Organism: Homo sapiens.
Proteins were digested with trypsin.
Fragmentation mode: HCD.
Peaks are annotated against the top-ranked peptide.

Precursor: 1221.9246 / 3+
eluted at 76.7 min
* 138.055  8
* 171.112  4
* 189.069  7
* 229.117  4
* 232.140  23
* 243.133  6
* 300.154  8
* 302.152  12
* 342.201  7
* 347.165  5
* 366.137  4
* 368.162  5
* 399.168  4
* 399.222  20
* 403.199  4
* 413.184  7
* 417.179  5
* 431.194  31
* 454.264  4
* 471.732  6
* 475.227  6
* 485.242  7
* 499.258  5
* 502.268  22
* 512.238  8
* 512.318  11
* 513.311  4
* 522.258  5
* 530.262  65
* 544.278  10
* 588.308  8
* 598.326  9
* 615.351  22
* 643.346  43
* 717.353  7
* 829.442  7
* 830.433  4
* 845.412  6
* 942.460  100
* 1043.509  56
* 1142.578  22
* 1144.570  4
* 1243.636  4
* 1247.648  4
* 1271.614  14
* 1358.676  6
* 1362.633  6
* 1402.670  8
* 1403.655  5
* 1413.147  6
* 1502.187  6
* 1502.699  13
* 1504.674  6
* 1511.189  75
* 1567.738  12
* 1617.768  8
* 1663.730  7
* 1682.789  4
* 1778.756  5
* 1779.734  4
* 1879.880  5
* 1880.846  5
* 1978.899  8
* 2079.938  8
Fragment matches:
y2	232.140
y3	347.165
y4	475.227
y5	588.308
y6	717.353
y8	845.412
y9	942.460
y9²⁺	471.732
y10	1043.509
y10²⁺	522.258
y11	1142.578
y12	1271.614
y13	1402.670
y15	1663.730
y16	1778.756
y25²⁺	1362.633
y26²⁺	1413.147
y28²⁺	1511.189
y29²⁺	1567.738
b2	189.069
b3	302.152
b4	431.194
b5	530.262
b6	643.346
y28-H2O²⁺	1502.187
y28-NH3²⁺	1502.699
b4-H2O	413.184
a4	403.199
a5	502.268
a6	615.351
internal GL	171.112
internal EV	229.117
internal LE	243.133
internal GLE	300.154
internal LEV	342.201
internal GLEV	399.222
Potential peptides:
1. MGLEVIPVTSTTNKITAEDC(+57.02)TMEVTPGAEIQDGR (prob. 0.99)
Mods: carbamidomethylation on C20; Explained intensity: 80%; Bonds covered: 20 of 33; Taxon: Homo sapiens